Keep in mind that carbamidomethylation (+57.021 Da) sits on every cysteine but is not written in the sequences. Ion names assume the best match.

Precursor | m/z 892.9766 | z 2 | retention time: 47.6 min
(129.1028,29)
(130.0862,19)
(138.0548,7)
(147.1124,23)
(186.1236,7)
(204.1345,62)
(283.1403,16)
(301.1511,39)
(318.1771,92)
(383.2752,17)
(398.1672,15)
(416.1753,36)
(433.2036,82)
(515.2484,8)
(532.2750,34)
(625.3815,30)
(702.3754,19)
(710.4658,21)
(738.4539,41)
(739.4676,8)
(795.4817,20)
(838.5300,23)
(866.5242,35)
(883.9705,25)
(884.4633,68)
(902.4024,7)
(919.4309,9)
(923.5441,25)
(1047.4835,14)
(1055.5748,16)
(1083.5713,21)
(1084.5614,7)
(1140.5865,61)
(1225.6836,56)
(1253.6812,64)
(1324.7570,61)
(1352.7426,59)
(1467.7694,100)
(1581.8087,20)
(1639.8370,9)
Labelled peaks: 147.1124 y1 +K, 204.1345 y2 +G, 318.1771 y3 +N, 433.2036 y4 +D, 532.2750 y5 +V, 702.3754 y7 +GL, 919.4309 y9 +GC, 1047.4835 y11 +GA, 383.2752 b3 +RIL, 625.3815 b6 +GGQ, 738.4539 b7 +L, 795.4817 b8 +G, 866.5242 b9 +A, 923.5441 b10 +G, 1083.5713 b11 +C, 1140.5865 b12 +G, 1253.6812 b13 +L, 1352.7426 b14 +V, 1467.7694 b15 +D, 1581.8087 b16 +N, 129.1028 y1-18, 130.0862 y1-17, 186.1236 y2-18, 301.1511 y3-17, 416.1753 y4-17, 515.2484 y5-17, 902.4024 y9-17, 710.4658 a7, 838.5300 a9, 1055.5748 a11, 1225.6836 a13, 1324.7570 a14, 883.9705 precursor-18^2+, 884.4633 precursor-17^2+
Possible peptides:
  RILGGQLGAGCGLVDNGK, 99%
Elemental formula: C74H129N25O24S; Calculated mass: 1783.9363 Da; Precursor mass error: +1.3 ppm; Cleavages seen: 13 of 17; Stretches of unproven order: R1-L3, G4-Q6

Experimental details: The sample derives from Dreissena polymorpha. The peptides result from digestion with trypsin. Instrument of acquisition: Q Exactive HF.